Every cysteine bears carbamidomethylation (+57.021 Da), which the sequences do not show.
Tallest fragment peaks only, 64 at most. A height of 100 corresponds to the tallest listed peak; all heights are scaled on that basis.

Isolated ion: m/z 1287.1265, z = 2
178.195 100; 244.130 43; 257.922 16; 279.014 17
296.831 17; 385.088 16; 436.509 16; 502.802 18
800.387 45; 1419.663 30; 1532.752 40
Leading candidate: KLGYDTGPSDTQGVLGPSPPQSFPQ 0.60 / other 0.40
Precursor neutral mass: 2572.238 Da
Fragment ions:
| m/z | ion |
|---|---|
| 244.130 | y2 |
| 800.387 | y7 |
| 1419.663 | b14 |
| 1532.752 | b15 |

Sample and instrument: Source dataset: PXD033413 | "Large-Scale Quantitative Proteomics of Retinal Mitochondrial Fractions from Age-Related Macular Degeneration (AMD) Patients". Origin (species): Homo sapiens. Experimental condition: material: retinal pigment epithelium, organelle-enriched fraction; clinical group: no AMD (Minnesota Grading System stage 1). Digestion was done with trypsin. Note that the instrument was Orbitrap Fusion Lumos.